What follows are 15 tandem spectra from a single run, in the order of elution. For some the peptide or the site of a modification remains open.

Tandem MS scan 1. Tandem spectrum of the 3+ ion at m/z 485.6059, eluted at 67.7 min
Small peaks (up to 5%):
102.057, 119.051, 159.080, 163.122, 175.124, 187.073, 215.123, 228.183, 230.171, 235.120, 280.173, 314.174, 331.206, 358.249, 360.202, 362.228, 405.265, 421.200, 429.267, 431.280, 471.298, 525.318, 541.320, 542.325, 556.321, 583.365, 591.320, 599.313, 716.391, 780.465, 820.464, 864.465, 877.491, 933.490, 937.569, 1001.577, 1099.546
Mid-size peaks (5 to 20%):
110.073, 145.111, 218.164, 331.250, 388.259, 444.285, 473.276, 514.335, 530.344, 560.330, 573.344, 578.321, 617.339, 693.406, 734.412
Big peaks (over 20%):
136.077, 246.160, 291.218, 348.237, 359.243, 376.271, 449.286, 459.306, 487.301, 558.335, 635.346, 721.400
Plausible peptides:
#1 [iTRAQ4plex]-TLQAYVGETGK[iTRAQ4plex], confident
PTMs: an iTRAQ 4-plex tag on the N-terminus and an iTRAQ 4-plex tag on K11 | Precursor error: -4.2 ppm | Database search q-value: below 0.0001 | Protein match: Small ribosomal subunit protein bS18 (rpsR, A0A2W1K2J1) | Residues the ladder does not order: none
Ions assigned:
ion	m/z
b3	487.301
b4	558.335
y2	348.237
Y immonium	136.077
y5	635.346
y3	449.286
b5	721.400
b2	359.243
y1	291.218
b1	246.160
a3	459.306
a1	218.164
y5-H2O	617.339
a5	693.406
intact tag	145.111
a4	530.344
y6	734.412
y4	578.321
a2	331.250
y3-H2O	431.280
E immonium	102.057
int(GE)	187.073
y2-NH3	331.206
b7	877.491
b6	820.464
b4-NH3	541.320

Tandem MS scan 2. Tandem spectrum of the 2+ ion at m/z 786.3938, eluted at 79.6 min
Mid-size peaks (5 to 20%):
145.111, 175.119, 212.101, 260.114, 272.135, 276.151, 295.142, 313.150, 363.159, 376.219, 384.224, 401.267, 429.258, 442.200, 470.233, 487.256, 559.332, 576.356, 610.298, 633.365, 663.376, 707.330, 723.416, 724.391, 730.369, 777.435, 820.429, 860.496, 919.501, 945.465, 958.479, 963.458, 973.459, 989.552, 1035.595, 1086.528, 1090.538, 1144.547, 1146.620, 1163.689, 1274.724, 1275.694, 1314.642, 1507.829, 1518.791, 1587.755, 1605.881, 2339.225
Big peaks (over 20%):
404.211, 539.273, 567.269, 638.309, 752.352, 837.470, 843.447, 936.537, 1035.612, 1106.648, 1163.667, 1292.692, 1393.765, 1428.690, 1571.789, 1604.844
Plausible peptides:
#1 [iTRAQ4plex]-NGLGENGWIPTNR, probable
PTMs: an iTRAQ 4-plex tag on the N-terminus | Precursor error: -15.5 ppm | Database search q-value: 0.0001 | Residues the ladder does not order: N1-L3, E5-N6, G7-I9, P10-N12
Ions assigned:
ion	m/z
y7	843.447
y4-NH3	470.233
y4	487.256
b3	429.258
y9	1086.528
y1	175.119
y2-NH3	272.135
a3	401.267

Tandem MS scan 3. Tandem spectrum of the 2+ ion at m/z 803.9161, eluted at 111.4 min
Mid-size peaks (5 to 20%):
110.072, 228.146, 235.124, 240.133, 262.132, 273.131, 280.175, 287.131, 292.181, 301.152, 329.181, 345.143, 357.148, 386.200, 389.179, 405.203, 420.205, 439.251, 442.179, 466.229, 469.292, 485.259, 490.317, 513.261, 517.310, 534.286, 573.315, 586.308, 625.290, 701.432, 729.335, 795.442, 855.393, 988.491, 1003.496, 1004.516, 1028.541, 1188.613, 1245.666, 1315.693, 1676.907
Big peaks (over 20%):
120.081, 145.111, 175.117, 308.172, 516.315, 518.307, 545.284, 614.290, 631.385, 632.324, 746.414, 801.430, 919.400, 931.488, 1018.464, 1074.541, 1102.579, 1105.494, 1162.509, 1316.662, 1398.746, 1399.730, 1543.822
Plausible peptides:
#1 [iTRAQ4plex]-M[Oxidation]AGLASDGLDLLDR, probable
PTMs: an iTRAQ 4-plex tag on the N-terminus and oxidation on M1 | Precursor error: +1.4 ppm | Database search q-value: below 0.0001 | Protein match: DUF1641 domain-containing protein (DN052_09355, A0A2W1K283) | Residues the ladder does not order: A2-G3, S6-D10, L11-D13
Ions assigned:
ion	m/z
y10	1074.541
y1	175.117
y4	516.315
y13	1315.693
b4-CH4SO	469.292
y9	1003.496
b5-H2O	586.308
b3	420.205
y3-NH3	386.200
Probable co-eluting peptide: [iTRAQ4plex]-YPLIDGQGNFGSVDGDSPAAMR, charge 3, m/z 804.39; its peaks: b3 518.307, y5 545.284, y10 1018.464, y11 1105.494, y12 1162.509

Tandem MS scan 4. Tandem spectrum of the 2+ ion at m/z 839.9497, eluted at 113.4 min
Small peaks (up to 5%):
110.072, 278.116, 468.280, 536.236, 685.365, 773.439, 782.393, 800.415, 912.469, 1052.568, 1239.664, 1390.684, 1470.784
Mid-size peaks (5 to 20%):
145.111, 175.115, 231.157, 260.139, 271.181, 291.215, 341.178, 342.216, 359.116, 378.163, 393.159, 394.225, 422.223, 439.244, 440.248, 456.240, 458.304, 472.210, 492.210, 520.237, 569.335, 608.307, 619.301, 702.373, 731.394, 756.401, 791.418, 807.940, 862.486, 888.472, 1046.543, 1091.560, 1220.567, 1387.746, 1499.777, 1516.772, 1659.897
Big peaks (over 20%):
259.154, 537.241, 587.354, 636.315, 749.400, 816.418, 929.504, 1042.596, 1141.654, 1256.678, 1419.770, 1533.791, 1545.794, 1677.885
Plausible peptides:
#1 [iTRAQ4plex]-NYDVLLNDEVALR as its M+1 isotope, probable
PTMs: an iTRAQ 4-plex tag on the N-terminus | Residues the ladder does not order: V10-A11, L12-R13
Ions assigned:
ion	m/z
b3	537.241
y10	1141.654
y9	1042.596
b4	636.315
y8	929.504
y5	587.354
y12	1419.770
y7	816.418
b5	749.400
y11	1256.678
b1	259.154
b6	862.486
intact tag	145.111
b2	422.223
y4	458.304
y6	702.373
a1	231.157
b8	1091.560
y2-NH3	271.181
y3-NH3	342.216
int(LNDE)	472.210
a2	394.225
y5-H2O	569.335
b5-H2O	731.394
y6-NH3	685.365
b11	1390.684
y8-NH3	912.469
y11-NH3	1239.664

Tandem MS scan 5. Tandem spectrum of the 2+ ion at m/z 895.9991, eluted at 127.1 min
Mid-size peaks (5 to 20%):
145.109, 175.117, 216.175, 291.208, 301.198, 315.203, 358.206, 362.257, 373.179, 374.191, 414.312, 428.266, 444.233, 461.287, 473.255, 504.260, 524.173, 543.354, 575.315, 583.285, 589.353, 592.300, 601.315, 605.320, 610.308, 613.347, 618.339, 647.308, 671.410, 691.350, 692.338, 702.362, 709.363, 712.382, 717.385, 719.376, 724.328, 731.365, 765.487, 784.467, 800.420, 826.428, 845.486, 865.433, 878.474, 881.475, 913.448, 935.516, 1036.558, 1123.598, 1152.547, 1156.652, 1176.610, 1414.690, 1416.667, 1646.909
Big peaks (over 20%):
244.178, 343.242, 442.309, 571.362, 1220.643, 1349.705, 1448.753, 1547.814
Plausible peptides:
#1 [iTRAQ4plex]-VVVEPSTGFLPFQAR, confident
PTMs: an iTRAQ 4-plex tag on the N-terminus | Precursor error: -0.7 ppm | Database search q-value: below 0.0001 | Protein match: Succinate--CoA ligase [ADP-forming] subunit beta (sucC, B5EMG2) | Residues the ladder does not order: F9-L10, P11-A14
Ions assigned:
ion	m/z
y11	1220.643
y12	1349.705
y13	1448.753
b1	244.178
b2	343.242
y14	1547.814
b3	442.309
b4	571.362
y5	618.339
intact tag	145.109
y9	1036.558
y10	1123.598
y4-NH3	504.260
y8	935.516
y5-NH3	601.315
a3	414.312
y1	175.117
y7	878.474

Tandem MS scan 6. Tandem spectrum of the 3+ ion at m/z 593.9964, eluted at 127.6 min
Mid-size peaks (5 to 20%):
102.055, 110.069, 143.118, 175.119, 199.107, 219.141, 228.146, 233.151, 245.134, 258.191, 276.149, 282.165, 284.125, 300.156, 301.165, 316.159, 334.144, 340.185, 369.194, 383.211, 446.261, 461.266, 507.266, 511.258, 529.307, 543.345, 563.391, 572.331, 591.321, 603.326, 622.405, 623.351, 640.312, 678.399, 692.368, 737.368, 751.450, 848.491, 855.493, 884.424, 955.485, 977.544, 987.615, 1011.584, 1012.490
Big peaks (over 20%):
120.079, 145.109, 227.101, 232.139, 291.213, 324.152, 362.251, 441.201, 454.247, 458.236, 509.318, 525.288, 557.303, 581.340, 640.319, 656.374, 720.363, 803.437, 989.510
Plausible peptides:
#1 [iTRAQ4plex]-IPPEPLGEFVVPEGR, confident
PTMs: an iTRAQ 4-plex tag on the N-terminus | Precursor error: -0.8 ppm | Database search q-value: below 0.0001 | Protein match: Uncharacterized protein (DN052_03925, A0A2W1K5Y3) | Residues the ladder does not order: P2-E4, P12-E13
Ions assigned:
ion	m/z
y4	458.236
b4	581.340
F immonium	120.079
y6	656.374
y5	557.303
y9	989.510
intact tag	145.109
y4-NH3	441.201
y7	803.437
y2	232.139
b7	848.491
b8	977.544
y1	175.119
int(EPL)	340.185
E immonium	102.055
int(PEG)	284.125
b1	258.191
b5	678.399
y11-H2O++	591.321
int(LGE)	300.156

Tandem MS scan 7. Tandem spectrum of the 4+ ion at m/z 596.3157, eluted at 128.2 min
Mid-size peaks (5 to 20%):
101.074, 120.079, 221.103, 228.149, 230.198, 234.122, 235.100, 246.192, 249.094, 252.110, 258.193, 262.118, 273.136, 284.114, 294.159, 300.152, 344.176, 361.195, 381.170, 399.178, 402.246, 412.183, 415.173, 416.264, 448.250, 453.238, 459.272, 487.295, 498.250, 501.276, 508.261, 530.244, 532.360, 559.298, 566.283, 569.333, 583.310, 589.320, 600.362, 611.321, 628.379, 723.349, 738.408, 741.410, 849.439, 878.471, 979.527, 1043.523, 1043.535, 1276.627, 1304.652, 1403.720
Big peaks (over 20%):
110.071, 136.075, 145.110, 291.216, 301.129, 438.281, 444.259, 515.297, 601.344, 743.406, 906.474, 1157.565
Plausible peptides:
#1 [iTRAQ4plex]-LGEALDYHNFVLQHYFK[iTRAQ4plex], confident
PTMs: an iTRAQ 4-plex tag on the N-terminus and an iTRAQ 4-plex tag on K17 | Precursor error: -3.1 ppm | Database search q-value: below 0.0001 | Protein match: Adenylosuccinate synthetase (purA, B7JBZ1) | Residues the ladder does not order: G2-E3, L12-Q13
Ions assigned:
ion	m/z
b6	743.406
H immonium	110.071
y2	438.281
y1	291.216
b4	515.297
y3	601.344
b3	444.259
b7	906.474
b9	1157.565
Y immonium	136.075
int(YH)	301.129
intact tag	145.110
y4	738.408
a3	416.264
b8	1043.523
int(YH-CO)	273.136
F immonium	120.079
int(YHN)	415.173
b5	628.379
int(NF-CO)	234.122
int(NF)	262.118
a7	878.471
int(HN)	252.110
b10	1304.652
int(HNFV)	498.250
int(HNF)	399.178
b1	258.193
b11	1403.720
y4-NH3++	361.195
a1	230.198
y5-NH3	849.439

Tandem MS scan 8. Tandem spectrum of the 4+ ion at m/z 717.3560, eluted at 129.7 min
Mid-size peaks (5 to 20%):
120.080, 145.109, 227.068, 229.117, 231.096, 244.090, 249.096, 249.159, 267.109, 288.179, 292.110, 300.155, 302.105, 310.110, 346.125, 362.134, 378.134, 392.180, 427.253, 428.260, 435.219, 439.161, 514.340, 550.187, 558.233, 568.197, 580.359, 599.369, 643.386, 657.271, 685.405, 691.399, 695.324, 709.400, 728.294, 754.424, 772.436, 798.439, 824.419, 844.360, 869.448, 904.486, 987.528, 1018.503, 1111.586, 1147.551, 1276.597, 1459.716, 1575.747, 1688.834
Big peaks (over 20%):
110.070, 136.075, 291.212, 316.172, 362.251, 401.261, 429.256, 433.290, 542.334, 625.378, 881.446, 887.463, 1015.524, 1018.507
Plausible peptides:
#1 [iTRAQ4plex]-GNILTEDQYLDALEEHGDEFAAK[iTRAQ4plex], confident
PTMs: an iTRAQ 4-plex tag on the N-terminus and an iTRAQ 4-plex tag on K23 | Precursor error: +1.3 ppm | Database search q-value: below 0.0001 | Protein match: DNA-directed RNA polymerase subunit beta' (rpoC, B7J461) | Residues the ladder does not order: G1-N2, D11-L13
Ions assigned:
ion	m/z
b3	429.256
b2	316.172
a3	401.261
y7	881.446
b4	542.334
y2	362.251
Y immonium	136.075
y1	291.212
b5-H2O	625.378
b7	887.463
b8	1015.524
y8	1018.507
y3	433.290
H immonium	110.070
int(LDA)	300.155
y5	709.400
y4	580.359
b5	643.386
b6	772.436
int(LD)	229.117
y6	824.419
y13	1575.747
a2	288.179
y9	1147.551
y10	1276.597
int(YLD)	392.180
int(DQ)	244.090
b6-H2O	754.424
F immonium	120.080
int(EH-H2O)	249.096
y5-H2O	691.399
int(TED)	346.125
intact tag	145.109
int(EH)	267.109
int(TE)	231.096
b12-H2O	1459.716
y14	1688.834
b7-H2O	869.448
a8	987.528

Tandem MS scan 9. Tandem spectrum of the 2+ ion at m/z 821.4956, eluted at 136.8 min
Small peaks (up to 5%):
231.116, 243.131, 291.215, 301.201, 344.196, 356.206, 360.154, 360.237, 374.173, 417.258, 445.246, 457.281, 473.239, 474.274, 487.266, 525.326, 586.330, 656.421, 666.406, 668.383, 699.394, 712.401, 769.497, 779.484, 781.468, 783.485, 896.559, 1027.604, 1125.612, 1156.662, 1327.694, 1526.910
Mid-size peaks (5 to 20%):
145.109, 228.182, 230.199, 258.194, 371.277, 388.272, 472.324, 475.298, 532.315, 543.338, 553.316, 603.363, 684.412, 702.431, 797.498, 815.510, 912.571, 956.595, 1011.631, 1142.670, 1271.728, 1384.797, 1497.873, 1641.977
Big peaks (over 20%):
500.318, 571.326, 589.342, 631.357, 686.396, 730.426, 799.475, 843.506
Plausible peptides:
#1 [iTRAQ4plex]-LLEMVILPGGSK[iTRAQ4plex]P, confident
PTMs: an iTRAQ 4-plex tag on the N-terminus and an iTRAQ 4-plex tag on K12 | Precursor error: -0.8 ppm | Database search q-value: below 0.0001 | Protein match: PepSY domain-containing protein (DN052_11895, A0A2W1KFE5) | Residues the ladder does not order: none
Ions assigned:
ion	m/z
y6	686.396
b4	631.357
b3	500.318
b5	730.426
y5-H2O	571.326
b6	843.506
y7	799.475
y5	589.342
b1	258.194
y8	912.571
intact tag	145.109
parent	1641.977
a4	603.363
b2	371.277
y9	1011.631
y2	388.272
y10	1142.670
a5	702.431
b7	956.595
a1	230.199
a3	472.324
y11	1271.728
y4	532.315
y3	475.298
y12	1384.797
y6-H2O	668.383
b12	1526.910
int(LE)	243.131
y7-H2O	781.468
int(LEMV)	473.239
int(SK[iTRAQ4plex])	360.237
int(GSK[iTRAQ4plex])	417.258
int(LEM)	374.173
y3-H2O	457.281
int(MV)	231.116

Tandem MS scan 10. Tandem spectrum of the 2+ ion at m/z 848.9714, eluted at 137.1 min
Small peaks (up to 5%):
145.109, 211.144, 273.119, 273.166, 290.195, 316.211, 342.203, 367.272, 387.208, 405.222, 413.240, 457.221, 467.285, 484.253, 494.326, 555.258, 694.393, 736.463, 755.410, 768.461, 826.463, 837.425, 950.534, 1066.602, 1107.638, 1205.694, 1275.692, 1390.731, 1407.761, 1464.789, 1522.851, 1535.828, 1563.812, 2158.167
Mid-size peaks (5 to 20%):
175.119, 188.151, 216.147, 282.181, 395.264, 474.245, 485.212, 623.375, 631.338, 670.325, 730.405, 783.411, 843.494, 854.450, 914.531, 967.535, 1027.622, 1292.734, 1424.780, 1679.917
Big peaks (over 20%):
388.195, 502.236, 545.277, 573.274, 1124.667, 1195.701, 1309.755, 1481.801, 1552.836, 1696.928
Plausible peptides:
#1 [iTRAQ4plex]-AGDNAPLAIVELVDR, confident
PTMs: an iTRAQ 4-plex tag on the N-terminus | Precursor error: +0.3 ppm | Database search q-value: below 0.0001 | Protein match: Large ribosomal subunit protein bL17 (rplQ, B5EMA0) | Residues the ladder does not order: E11-D14
Ions assigned:
ion	m/z
y10	1124.667
parent	1696.928
b4	502.236
b3	388.195
b5	573.274
y12	1309.755
y14	1481.801
y11	1195.701
a5	545.277
b8	854.450
y8	914.531
y7	843.494
y1	175.119
y6	730.405
y9	1027.622
b7	783.411
b9	967.535
int(APL)	282.181
b1	216.147
y13	1424.780
y5	631.338
int(PLAI)	395.264
int(PLAIVE)	623.375
b6	670.325
a1	188.151
b4-NH3	485.212
y12-NH3	1292.734
a4	474.245
intact tag	145.109
b10	1066.602
b2	273.166
int(IVE)	342.203
y14-NH3	1464.789
y7-NH3	826.463
y7-H2O++	413.240
b5-H2O	555.258
b8-NH3	837.425
y2-NH3	273.119
y10-NH3	1107.638
int(PL)	211.144
y13-NH3	1407.761

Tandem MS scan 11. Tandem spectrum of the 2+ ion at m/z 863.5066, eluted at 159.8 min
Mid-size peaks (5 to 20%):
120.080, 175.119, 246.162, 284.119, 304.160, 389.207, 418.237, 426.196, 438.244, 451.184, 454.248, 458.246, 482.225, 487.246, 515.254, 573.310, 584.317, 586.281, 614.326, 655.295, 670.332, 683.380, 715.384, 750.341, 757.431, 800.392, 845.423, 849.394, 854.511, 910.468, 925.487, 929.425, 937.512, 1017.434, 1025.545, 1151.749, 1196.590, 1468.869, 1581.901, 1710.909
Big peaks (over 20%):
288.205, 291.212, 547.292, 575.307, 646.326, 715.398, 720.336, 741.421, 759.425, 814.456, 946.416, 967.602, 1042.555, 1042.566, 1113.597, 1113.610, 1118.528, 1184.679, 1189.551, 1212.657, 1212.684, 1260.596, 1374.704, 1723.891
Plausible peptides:
#1 [iTRAQ4plex]-LGMEAIIIPQLDIR, probable
PTMs: an iTRAQ 4-plex tag on the N-terminus | Precursor error: +0.3 ppm | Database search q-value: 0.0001 | Residues the ladder does not order: L1-E4, P9-D12
Ions assigned:
ion	m/z
y6	741.421
b6	759.425
y2	288.205
b5	646.326
y8	967.602
b4	575.307
y7	854.511
y1	175.119

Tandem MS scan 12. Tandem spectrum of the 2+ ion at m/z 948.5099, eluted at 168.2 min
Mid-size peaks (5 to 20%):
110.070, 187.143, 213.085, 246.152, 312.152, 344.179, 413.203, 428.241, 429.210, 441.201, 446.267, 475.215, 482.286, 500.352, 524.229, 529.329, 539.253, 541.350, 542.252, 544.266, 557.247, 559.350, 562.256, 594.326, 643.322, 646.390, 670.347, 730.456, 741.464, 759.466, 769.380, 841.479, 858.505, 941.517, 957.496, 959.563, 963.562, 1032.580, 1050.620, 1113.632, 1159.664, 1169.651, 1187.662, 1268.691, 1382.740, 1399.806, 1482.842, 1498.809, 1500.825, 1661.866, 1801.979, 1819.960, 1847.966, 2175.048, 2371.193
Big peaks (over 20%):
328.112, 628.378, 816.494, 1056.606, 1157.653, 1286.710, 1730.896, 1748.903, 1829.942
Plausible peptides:
#1 [iTRAQ4plex]-EALC[Methylthio]AIIGQYDGLAIR, possible
Ions assigned: -

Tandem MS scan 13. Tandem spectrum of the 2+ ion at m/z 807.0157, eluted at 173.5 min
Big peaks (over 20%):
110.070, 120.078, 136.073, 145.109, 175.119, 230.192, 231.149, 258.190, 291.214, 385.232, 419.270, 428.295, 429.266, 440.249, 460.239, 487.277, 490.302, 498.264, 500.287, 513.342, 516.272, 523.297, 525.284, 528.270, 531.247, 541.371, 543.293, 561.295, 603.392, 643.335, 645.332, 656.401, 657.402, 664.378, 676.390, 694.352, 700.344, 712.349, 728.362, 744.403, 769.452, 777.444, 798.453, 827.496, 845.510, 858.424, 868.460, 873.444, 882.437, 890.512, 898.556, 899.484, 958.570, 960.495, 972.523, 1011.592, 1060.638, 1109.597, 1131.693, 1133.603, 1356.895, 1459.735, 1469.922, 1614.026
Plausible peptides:
#1 [iTRAQ4plex]-LLGLDLGALIAGAK[iTRAQ4plex], probable
PTMs: an iTRAQ 4-plex tag on the N-terminus and an iTRAQ 4-plex tag on K14 | Precursor error: +0.1 ppm | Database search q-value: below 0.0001 | Protein match: Chaperone protein ClpB (clpB, A0A2W1KKW6) | Residues the ladder does not order: L2-G3, L6-L9, G12-A13
Ions assigned:
ion	m/z
y1	291.214
y4	490.302
b3	428.295
b4	541.371
y5	603.392
b5	656.401
intact tag	145.109
b1	258.190
y3	419.270
y8-NH3	827.496
a1	230.192

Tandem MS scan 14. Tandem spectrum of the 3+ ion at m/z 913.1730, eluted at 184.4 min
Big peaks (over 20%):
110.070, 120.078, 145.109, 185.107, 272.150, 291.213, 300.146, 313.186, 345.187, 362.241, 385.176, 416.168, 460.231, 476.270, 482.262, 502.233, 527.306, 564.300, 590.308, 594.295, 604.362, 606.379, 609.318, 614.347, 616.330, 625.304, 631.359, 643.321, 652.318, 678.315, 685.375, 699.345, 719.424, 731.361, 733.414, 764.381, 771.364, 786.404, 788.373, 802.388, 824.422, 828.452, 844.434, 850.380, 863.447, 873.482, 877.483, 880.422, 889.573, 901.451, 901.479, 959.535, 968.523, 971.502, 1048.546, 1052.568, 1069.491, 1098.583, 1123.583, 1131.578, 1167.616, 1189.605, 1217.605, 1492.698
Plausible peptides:
#1 [iTRAQ4plex]-VEHDYIFTLDDATLAGLLPFAK[iTRAQ4plex], probable
PTMs: an iTRAQ 4-plex tag on the N-terminus and an iTRAQ 4-plex tag on K22 | Precursor error: +12.9 ppm | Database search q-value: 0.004 | Protein match: HIT family protein (DN052_12705, A0A2W1K144) | Residues the ladder does not order: V1-D4, F7-D11, A12-A15, G16-L18, P19-A21
Ions assigned:
ion	m/z
y4	606.379
b4	625.304
b5	788.373
y1	291.213
b11	1492.698
y7	889.573
b8-H2O	1131.578
F immonium	120.078
b6	901.451
intact tag	145.109
H immonium	110.070
b14-H2O++	880.422

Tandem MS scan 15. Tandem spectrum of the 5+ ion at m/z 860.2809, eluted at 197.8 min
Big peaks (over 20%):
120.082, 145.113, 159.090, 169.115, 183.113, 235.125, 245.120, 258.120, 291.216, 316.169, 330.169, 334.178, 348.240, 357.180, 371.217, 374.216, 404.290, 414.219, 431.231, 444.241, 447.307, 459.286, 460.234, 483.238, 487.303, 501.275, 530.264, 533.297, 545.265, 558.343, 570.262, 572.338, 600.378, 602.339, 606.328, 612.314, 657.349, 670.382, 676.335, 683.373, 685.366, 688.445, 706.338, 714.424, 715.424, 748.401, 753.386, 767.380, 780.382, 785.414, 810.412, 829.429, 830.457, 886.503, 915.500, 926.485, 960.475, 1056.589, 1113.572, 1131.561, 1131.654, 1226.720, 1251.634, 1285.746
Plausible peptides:
#1 [iTRAQ4plex]-TAGLLNNGLGGNIGGGAQAQLMDAWINFAPVPFAQLQVGK[iTRAQ4plex], probable
PTMs: an iTRAQ 4-plex tag on the N-terminus and an iTRAQ 4-plex tag on K40 | Precursor error: +22.3 ppm | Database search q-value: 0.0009 | Protein match: Major outer membrane protein 40 (omp40, Q9Z4J5) | Residues the ladder does not order: T1-G3, N7-I26, N27-V31, P32-Q35, L36-Q37
Ions assigned:
ion	m/z
y1	291.216
b4	487.303
y9	1131.654
b3	374.216
b5	600.378
y2	348.240
y4-NH3	558.343
y3	447.307
F immonium	120.082
b6	714.424
W immonium	159.090
int(PFAQLQ)	685.366
y5	688.445
y14++	830.457

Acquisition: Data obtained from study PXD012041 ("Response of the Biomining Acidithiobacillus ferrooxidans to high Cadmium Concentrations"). The origin of the sample is Acidithiobacillus ferrooxidans ATCC 53993. The study asks how the biomining acidophile Acidithiobacillus ferrooxidans ATCC 53993 copes with high cadmium concentrations. Cells grown without cadmium, cells adapted to 100 mM CdSO4 and cells given a 60 min shock in 75 mM CdSO4 were compared by iTRAQ 4-plex quantitative proteomics. The three labelled samples were pooled into one mix, which was injected three times as technical replicates. Recorded for this sample: strain: ATCC 53993; material: cells; itraq mix: control (114), adapted to 100 mM CdSO4 (115), 60 min shock in 75 mM CdSO4 (116). The protease here was trypsin. The mass spectrometer was TripleTOF 5600.